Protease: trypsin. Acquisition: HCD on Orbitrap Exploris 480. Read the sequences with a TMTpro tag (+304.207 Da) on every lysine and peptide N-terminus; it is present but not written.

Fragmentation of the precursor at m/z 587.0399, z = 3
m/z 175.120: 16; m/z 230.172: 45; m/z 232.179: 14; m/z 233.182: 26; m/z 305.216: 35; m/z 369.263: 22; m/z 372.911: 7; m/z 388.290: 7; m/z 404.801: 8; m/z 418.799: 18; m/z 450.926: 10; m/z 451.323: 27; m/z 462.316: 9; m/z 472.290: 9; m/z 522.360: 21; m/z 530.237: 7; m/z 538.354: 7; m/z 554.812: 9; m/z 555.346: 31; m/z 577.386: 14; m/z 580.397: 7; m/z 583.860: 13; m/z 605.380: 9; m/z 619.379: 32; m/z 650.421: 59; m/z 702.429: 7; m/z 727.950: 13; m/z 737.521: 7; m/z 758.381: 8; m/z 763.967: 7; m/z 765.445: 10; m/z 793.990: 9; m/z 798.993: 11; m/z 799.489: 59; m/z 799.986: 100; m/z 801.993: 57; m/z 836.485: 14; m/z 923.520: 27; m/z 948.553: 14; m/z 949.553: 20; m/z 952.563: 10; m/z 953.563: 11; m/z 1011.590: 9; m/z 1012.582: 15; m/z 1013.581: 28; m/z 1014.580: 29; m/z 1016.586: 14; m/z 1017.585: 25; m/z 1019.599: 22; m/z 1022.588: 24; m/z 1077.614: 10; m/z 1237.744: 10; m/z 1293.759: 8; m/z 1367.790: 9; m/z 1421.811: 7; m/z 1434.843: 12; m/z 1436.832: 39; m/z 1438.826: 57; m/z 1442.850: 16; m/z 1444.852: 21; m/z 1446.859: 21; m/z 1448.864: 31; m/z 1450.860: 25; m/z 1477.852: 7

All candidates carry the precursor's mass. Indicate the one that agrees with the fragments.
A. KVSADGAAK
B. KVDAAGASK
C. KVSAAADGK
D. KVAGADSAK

A = KVSADGAAK. For the b and y ions, the match counts are 15 for A, 7 for B, 9 for C and 9 for D.

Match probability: 99%
Interpreted peaks: 305.216 -> cleaved tag, 369.263 -> b1++, 418.799 -> b2++, 451.323 -> y1+, 462.316 -> b3++, 522.360 -> y2+, 555.346 -> b5++, 583.860 -> b6++, 619.379 -> b7++, 650.421 -> y4+, 737.521 -> b1+, 765.445 -> y5+, 836.485 -> y6+, 923.520 -> y7+, 1022.588 -> y8+, 1237.744 -> b7+